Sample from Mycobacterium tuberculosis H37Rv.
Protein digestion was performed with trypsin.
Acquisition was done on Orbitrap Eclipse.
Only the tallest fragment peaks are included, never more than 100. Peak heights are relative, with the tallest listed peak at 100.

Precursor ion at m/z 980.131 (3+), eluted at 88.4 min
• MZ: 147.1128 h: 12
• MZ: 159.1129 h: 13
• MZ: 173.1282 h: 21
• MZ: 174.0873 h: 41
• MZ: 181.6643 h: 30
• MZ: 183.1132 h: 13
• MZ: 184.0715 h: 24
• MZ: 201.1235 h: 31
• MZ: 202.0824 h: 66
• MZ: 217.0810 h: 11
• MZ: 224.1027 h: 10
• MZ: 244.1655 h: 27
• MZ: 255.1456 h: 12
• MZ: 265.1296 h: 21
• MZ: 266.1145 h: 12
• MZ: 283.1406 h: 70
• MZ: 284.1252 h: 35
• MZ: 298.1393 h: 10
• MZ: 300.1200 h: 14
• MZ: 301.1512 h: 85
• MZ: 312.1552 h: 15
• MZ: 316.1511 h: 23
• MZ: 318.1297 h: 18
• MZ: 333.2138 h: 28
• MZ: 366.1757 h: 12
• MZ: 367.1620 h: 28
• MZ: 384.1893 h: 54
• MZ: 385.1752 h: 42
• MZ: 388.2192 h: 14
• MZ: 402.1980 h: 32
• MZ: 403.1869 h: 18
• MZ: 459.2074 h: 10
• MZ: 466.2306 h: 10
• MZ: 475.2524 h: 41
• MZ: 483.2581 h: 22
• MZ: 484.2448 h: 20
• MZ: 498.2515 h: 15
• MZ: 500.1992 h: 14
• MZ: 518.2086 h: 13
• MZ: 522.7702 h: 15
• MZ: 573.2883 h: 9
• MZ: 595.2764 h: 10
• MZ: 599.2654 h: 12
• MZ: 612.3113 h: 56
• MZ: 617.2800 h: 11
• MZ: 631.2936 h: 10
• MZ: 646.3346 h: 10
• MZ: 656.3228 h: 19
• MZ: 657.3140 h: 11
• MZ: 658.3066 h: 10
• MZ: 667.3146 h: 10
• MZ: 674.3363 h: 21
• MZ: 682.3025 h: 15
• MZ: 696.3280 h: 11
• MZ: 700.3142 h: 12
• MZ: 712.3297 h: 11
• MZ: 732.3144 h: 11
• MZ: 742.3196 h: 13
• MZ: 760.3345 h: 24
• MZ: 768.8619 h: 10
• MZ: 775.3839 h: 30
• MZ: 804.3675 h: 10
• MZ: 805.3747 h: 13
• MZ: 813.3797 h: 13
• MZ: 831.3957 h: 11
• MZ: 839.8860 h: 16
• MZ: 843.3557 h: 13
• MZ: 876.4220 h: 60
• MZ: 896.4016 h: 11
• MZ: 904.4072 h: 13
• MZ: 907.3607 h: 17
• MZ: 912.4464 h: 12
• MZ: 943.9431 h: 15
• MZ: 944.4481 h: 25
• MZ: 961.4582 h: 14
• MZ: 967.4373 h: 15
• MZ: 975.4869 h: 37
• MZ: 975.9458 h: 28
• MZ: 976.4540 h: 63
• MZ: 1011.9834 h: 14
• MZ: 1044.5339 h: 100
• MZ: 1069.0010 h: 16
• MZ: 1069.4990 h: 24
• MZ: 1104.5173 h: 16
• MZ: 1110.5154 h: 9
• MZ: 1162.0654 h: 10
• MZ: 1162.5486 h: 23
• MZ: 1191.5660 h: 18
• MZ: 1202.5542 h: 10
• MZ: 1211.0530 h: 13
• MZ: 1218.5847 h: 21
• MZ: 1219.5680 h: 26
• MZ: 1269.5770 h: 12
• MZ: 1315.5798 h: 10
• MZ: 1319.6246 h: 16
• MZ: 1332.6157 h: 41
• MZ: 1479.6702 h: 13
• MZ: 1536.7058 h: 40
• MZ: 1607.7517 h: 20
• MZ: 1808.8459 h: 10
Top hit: NSVTVDSVDTIEAAGFNNEVTYHSGSPK
How sure: 0.99
Chemical formula: C125H192N34O48; Monoisotopic mass: 2937.3628 Da; Matched intensity: 58%; Bond coverage: 22 of 27; Protein match: Possible conserved membrane protein (Rv0314c, O07241); Location: 180-207; Species: Mycobacterium tuberculosis; Residues the ladder does not order: N1-S2, S7-V8, D9-I11, G25-S26
Peaks accounted for:
  301.1512 b3
  283.1406 b3-H2O
  202.0824 b2
  876.4220 y8
  612.3113 y6
  384.1893 b4-H2O
  385.1752 b4-NH3
  475.2524 y5
  1332.6157 y12
  174.0873 a2
  1536.7058 y14
  975.4869 y9
  284.1252 b3-NH3
  402.1980 b4
  201.1235 VT internal
  775.3839 y7
  244.1655 y2
  1219.5680 y23^2
  760.3345 y14-NH3^2
  1069.4990 y20^2+i
  184.0715 b2-H2O
  316.1511 TVD internal
  483.2581 b5-H2O
  173.1282 VT-CO internal
  1218.5847 y11
  484.2448 b5-NH3
  1607.7517 y15
  1069.0010 y20^2
  1104.5173 y10
  1319.6246 y25^2
  839.8860 y16^2
  388.2192 y4
  183.1132 VT-H2O internal
  1211.0530 y23-NH3^2
  1479.6702 y13
  904.4072 y17^2
  599.2654 b6-NH3
  147.1128 y1
  831.3957 y16-NH3^2
  217.0810 DT internal
  298.1393 TVD-H2O internal
  1315.5798 y12-NH3
  768.8619 y14^2
  459.2074 DTIE internal
  595.2764 y6-NH3
  658.3066 y12-NH3^2
  1162.0654 y22^2
  804.3675 y15^2
Likely interfering peptide: TTDVTGVVTLPEGTEM[Oxidation]VM[Oxidation]PGDNTNISVK/3 at m/z 979.81, with b3 318.1297, y3 333.2138, b7 674.3363, y10 1044.5339, y11 1191.5660